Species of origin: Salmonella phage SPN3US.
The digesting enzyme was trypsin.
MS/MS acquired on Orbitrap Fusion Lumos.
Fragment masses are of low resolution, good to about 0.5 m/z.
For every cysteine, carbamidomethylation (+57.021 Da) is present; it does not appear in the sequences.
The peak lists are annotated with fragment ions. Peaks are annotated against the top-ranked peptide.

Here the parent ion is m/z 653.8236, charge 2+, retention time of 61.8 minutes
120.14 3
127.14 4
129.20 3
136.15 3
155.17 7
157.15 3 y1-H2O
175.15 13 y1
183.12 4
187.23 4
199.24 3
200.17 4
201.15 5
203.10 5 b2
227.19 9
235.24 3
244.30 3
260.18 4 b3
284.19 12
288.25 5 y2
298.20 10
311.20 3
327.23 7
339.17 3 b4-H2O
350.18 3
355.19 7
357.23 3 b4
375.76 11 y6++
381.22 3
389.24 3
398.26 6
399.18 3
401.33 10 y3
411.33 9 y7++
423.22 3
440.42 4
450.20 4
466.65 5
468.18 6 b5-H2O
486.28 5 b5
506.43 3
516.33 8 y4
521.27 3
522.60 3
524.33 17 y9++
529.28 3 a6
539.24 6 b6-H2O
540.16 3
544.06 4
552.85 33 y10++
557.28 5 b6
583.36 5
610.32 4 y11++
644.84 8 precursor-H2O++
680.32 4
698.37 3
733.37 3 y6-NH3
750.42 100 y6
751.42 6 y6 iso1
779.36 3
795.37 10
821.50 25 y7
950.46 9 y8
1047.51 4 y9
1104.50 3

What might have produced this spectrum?
SDGPEAPHDILR - very high